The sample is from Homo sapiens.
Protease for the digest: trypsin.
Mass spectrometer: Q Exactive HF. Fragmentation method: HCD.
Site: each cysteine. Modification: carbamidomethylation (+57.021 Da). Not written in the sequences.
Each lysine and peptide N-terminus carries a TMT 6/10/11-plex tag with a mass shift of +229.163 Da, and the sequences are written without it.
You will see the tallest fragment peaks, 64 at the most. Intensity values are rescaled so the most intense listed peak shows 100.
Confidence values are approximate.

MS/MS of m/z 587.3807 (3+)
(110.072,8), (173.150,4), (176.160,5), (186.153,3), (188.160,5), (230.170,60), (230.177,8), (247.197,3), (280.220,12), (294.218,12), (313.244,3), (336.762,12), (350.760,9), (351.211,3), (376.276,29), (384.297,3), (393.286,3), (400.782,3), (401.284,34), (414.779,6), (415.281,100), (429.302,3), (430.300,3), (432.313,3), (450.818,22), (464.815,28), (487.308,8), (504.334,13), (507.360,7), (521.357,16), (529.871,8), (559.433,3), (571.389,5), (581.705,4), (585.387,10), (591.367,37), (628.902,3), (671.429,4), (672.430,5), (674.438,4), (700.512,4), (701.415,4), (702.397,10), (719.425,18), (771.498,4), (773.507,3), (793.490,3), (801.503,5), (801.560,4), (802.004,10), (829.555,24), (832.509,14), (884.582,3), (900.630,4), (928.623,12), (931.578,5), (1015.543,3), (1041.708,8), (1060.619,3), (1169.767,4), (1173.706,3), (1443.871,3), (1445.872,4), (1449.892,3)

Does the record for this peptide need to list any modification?
No.

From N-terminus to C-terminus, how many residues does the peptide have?
9 residues.

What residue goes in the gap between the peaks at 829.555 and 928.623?
The gap is 99.068, which matches valine (V), residue mass 99.068.

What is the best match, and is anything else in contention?
KLEVLQSQK
Probability correct: 99%

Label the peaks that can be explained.
376.276 -> y1 +K; 504.334 -> y2 +Q; 591.367 -> y3 +S; 719.425 -> y4 +Q; 832.509 -> y5 +L; 931.578 -> y6 +V; 1060.619 -> y7 +E; 1173.706 -> y8 +L; 294.218 -> b1++ +K; 700.512 -> b2 +L; 350.760 -> b2++; 829.555 -> b3 +E; 415.281 -> b3++; 928.623 -> b4 +V; 464.815 -> b4++; 1041.708 -> b5 +L; 521.357 -> b5++; 1169.767 -> b6 +Q; 585.387 -> b6++; 628.902 -> b7++ +S; 487.308 -> y2-NH3; 701.415 -> y4-H2O; 702.397 -> y4-NH3; 351.211 -> y4-H2O++; 559.433 -> a1; 801.560 -> a3; 900.630 -> a4; 581.705 -> prec-NH3+++; 230.170 -> intact tag